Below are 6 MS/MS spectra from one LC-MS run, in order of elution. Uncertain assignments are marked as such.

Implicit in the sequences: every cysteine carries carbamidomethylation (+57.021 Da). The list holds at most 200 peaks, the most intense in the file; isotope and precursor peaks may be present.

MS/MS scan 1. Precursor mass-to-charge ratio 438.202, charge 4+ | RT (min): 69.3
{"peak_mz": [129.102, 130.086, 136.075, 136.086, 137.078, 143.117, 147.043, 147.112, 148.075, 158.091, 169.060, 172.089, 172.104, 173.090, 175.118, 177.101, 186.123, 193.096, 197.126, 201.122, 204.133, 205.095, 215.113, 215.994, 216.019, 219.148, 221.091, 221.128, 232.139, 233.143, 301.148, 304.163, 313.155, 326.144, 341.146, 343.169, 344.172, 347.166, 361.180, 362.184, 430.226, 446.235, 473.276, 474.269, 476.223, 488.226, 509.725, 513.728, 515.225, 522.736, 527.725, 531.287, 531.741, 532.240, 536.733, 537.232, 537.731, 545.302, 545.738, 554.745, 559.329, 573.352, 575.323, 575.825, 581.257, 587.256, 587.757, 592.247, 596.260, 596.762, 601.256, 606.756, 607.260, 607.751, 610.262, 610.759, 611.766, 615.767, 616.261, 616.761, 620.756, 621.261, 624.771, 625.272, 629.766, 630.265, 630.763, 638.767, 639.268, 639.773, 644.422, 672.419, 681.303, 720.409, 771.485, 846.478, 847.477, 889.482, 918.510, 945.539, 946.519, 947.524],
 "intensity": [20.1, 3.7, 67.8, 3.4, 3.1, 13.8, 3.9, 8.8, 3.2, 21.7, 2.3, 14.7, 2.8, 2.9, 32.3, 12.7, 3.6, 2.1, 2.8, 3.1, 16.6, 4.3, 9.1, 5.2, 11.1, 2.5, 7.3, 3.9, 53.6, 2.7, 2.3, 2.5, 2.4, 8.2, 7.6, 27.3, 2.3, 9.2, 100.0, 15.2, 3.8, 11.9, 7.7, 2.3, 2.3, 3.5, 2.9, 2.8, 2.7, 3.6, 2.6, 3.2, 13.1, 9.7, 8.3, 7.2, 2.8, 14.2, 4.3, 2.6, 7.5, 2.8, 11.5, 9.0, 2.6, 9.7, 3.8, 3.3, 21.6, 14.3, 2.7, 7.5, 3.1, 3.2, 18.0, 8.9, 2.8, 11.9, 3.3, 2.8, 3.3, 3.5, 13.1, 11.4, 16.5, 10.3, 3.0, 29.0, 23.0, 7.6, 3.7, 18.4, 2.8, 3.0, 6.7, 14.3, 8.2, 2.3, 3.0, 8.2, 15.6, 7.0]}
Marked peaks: -
Proposed sequence: no peptide assigned
Neutral mass: 1748.779 Da

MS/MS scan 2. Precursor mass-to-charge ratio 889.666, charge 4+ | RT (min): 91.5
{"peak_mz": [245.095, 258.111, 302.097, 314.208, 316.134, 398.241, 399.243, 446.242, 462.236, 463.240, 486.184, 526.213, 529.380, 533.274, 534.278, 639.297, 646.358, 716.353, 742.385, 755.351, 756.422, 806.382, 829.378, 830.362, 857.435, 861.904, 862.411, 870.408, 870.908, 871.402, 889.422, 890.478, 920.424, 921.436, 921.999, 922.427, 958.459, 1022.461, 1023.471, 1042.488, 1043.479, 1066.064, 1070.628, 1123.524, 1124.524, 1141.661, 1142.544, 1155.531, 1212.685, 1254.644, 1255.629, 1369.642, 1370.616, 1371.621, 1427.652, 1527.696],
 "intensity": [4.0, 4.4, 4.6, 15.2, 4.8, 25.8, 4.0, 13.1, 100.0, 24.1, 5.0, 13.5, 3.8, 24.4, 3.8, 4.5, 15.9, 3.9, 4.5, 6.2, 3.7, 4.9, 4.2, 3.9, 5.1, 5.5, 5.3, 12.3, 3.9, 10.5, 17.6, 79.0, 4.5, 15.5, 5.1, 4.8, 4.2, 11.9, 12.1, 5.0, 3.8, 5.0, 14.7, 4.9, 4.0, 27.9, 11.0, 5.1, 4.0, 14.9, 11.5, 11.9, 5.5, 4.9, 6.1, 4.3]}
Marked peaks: -
Proposed sequence: unknown
Neutral mass: 3554.635 Da

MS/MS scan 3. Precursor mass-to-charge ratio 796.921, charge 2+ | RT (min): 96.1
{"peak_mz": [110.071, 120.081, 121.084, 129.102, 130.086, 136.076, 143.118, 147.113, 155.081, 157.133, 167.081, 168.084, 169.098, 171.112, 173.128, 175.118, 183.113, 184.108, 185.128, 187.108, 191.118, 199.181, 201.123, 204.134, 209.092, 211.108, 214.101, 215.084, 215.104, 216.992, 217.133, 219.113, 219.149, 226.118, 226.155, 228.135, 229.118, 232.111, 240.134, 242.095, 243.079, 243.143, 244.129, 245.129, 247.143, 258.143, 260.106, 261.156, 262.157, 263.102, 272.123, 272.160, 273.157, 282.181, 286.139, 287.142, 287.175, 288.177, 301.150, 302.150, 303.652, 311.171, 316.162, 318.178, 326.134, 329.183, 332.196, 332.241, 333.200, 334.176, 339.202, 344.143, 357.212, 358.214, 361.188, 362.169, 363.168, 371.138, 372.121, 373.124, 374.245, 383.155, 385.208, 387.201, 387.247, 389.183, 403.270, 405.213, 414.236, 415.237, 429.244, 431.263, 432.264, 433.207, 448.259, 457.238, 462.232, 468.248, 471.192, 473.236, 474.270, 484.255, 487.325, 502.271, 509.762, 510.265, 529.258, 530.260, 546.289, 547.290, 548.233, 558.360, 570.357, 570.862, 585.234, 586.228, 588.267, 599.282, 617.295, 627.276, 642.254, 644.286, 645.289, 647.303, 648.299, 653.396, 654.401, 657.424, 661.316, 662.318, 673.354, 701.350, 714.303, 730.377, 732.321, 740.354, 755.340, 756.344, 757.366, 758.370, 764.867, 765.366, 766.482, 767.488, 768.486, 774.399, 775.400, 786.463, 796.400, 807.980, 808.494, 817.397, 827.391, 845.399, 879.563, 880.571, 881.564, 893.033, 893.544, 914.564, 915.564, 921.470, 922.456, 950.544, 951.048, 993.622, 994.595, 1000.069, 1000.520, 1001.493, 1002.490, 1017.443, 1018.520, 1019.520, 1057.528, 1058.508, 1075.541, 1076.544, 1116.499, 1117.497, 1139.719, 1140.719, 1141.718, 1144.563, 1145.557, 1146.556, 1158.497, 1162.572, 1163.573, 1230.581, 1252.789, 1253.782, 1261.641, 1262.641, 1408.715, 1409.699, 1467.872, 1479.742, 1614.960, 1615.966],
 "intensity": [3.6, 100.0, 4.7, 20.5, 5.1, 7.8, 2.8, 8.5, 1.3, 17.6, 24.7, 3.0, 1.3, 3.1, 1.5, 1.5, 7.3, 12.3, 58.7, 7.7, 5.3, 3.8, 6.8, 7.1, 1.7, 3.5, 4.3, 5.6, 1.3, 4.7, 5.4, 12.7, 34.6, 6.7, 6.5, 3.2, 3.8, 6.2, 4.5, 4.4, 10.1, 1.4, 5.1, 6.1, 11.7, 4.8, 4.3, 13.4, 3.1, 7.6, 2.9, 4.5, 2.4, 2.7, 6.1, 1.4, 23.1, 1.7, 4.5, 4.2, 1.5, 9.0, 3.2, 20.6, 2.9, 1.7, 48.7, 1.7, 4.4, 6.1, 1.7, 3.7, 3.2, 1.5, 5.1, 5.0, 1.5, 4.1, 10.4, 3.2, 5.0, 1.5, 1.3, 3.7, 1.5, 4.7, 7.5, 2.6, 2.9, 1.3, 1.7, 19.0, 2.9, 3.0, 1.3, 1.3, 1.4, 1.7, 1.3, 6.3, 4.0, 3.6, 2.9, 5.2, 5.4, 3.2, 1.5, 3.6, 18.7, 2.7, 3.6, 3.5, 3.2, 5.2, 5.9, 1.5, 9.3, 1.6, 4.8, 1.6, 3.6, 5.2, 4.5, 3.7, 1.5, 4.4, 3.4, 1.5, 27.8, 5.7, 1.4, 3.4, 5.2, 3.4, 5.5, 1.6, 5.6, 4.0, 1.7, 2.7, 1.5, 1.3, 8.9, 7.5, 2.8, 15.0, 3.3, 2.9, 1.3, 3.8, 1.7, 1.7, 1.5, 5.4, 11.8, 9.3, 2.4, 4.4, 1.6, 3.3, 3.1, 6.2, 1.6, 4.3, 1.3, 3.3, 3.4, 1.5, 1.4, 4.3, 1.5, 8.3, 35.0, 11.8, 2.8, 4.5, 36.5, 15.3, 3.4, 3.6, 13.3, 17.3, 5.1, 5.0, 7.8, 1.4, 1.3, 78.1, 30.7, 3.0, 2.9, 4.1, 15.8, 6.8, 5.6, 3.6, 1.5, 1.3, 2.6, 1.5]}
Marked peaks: -
Proposed sequence: no peptide assigned
Neutral mass: 1591.827 Da

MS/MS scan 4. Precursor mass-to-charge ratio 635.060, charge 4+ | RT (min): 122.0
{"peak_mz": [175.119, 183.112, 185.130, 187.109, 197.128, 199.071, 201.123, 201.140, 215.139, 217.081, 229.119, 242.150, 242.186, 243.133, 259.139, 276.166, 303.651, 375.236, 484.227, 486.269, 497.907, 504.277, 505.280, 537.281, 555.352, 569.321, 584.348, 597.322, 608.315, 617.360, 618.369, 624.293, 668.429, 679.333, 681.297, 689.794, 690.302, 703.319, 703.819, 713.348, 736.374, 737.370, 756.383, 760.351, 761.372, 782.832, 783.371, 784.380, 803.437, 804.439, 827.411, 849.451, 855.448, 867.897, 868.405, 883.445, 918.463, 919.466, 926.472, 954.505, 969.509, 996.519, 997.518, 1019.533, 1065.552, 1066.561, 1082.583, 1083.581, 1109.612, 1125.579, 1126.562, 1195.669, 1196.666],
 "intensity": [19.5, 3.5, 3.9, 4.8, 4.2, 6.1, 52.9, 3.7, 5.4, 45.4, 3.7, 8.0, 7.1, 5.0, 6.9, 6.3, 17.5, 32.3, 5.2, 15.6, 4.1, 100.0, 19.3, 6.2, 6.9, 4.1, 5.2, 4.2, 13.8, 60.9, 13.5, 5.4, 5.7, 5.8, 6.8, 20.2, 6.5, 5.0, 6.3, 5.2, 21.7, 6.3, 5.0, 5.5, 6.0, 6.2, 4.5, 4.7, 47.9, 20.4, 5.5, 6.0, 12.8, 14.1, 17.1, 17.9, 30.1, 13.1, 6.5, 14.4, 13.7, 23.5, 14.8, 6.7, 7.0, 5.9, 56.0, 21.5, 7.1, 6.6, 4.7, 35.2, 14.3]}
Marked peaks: -
Proposed sequence: no reliable match
Neutral mass: 2536.211 Da

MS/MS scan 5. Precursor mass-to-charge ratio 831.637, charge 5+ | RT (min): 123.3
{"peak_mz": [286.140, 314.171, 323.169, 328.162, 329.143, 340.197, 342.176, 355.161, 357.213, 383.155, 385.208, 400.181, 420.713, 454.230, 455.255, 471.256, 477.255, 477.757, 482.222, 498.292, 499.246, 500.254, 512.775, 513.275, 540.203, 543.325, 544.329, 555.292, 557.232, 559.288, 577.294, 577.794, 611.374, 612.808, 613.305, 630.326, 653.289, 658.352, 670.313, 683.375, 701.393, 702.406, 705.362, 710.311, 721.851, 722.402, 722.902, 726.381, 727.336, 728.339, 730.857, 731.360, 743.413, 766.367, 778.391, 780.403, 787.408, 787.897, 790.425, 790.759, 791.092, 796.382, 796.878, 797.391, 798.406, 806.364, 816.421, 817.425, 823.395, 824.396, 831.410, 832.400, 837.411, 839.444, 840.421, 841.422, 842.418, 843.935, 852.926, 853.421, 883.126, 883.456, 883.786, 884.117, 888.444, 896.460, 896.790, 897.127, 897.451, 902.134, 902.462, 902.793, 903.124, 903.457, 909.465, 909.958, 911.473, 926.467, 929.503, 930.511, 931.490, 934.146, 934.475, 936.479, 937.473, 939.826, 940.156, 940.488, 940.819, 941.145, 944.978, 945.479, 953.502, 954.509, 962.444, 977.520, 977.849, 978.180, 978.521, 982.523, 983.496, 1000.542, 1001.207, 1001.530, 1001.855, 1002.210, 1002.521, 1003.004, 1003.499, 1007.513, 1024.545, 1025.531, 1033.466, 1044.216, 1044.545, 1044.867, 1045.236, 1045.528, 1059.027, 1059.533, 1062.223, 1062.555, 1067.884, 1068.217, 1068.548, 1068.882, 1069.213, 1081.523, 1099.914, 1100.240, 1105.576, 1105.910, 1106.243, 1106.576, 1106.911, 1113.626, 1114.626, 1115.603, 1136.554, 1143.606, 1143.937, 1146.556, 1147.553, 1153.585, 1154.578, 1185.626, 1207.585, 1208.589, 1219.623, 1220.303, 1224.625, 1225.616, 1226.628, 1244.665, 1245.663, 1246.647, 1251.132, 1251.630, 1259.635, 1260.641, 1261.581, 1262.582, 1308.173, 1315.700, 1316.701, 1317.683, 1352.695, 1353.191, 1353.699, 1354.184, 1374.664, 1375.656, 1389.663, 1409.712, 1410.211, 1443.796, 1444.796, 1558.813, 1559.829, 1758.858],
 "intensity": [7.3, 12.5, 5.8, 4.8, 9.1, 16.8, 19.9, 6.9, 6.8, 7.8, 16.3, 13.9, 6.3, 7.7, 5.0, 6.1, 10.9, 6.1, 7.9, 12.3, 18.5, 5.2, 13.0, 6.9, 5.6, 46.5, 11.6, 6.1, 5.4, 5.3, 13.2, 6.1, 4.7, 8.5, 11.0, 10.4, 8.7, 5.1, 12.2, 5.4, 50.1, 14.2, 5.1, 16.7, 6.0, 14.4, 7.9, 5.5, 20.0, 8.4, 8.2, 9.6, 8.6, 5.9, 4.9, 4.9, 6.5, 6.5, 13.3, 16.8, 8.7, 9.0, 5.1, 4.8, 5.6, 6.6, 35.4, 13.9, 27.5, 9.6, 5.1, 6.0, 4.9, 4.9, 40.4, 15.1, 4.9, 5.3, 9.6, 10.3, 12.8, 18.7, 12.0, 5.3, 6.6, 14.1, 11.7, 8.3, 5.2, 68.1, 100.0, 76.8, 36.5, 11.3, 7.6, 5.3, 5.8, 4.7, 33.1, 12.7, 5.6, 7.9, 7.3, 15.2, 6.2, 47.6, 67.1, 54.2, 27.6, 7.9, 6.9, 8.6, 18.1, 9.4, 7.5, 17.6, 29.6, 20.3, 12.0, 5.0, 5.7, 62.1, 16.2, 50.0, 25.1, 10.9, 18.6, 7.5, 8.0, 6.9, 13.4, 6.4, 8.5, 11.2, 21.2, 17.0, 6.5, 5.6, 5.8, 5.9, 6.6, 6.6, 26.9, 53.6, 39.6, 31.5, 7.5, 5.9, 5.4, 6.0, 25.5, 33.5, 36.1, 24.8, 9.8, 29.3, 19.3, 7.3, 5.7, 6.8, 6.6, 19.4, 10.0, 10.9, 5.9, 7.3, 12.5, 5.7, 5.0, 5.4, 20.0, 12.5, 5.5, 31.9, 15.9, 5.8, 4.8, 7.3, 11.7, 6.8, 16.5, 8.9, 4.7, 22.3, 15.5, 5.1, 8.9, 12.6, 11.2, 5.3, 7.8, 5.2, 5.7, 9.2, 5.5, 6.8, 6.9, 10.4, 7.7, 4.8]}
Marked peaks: -
Proposed sequence: none found
Neutral mass: 4153.149 Da

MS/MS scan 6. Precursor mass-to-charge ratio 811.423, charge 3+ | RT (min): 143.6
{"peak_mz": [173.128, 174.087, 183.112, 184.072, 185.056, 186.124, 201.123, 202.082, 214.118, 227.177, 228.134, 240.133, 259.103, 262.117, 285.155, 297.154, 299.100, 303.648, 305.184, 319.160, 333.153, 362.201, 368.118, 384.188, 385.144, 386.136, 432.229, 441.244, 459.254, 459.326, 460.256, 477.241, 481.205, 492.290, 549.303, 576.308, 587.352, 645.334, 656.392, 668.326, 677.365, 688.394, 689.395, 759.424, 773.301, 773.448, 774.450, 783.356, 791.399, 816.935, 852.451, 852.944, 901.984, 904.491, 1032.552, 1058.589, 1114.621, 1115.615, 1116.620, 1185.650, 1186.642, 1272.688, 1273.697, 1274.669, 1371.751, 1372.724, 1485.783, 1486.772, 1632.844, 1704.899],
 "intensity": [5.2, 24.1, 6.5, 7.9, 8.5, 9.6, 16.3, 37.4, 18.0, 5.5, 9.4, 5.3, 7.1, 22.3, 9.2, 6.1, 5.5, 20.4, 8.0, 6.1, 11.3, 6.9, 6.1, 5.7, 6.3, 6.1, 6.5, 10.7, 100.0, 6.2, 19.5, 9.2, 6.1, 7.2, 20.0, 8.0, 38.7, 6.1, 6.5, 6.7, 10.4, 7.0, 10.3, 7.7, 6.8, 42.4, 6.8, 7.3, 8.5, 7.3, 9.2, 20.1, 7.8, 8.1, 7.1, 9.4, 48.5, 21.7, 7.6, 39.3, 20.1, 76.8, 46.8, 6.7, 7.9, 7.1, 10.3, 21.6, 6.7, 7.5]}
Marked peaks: -
Proposed sequence: no peptide assigned
Neutral mass: 2431.247 Da

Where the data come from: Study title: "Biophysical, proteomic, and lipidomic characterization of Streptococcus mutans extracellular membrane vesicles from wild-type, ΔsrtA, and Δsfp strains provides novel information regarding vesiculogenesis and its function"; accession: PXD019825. Taxonomy: Streptococcus mutans serotype C. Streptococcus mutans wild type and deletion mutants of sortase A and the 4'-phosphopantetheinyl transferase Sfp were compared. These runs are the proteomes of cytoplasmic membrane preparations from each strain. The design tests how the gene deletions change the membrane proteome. Experimental condition: material: cytoplasmic membrane; medium: Terleckyj defined medium; genotype: srtA deletion. The digesting enzyme was trypsin. The experiment used Q Exactive HF as its mass spectrometer.